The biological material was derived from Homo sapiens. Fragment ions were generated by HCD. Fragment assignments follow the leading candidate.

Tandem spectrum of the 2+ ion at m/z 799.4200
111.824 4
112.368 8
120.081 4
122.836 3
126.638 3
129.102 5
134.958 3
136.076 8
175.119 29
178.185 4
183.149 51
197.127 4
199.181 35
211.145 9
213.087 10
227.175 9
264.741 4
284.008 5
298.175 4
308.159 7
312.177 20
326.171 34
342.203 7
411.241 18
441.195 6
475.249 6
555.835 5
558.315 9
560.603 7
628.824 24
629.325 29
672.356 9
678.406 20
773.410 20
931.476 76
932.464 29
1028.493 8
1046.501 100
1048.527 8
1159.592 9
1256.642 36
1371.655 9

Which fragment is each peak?
1046.501 (y9); 931.476 (y8); 183.149 (internal PI-CO); 1256.642 (y11); 199.181 (a2); 326.171 (internal IDP); 175.119 (y1); 629.325 (y11²⁺ 13C); 628.824 (y11²⁺); 312.177 (y2); 773.410 (y6); 411.241 (y3); 213.087 (internal DP); 558.315 (y4); 227.175 (b2); 1159.592 (y10); 1371.655 (y12); 211.145 (internal PI); 672.356 (y5); 1028.493 (y9-H2O); 342.203 (b3); 441.195 (internal DPID); 120.081 (Imm-F)

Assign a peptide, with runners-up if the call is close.
IIDPIDGTTNFVHR [high, 99%]

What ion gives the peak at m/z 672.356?
The identity of the m/z 672.356 peak is y5: the last 5 residues (NFVHR), charge 1+.

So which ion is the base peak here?
The peak at m/z 1046.501 comes from y9, that is, the last 9 residues (DGTTNFVHR), charge 1+.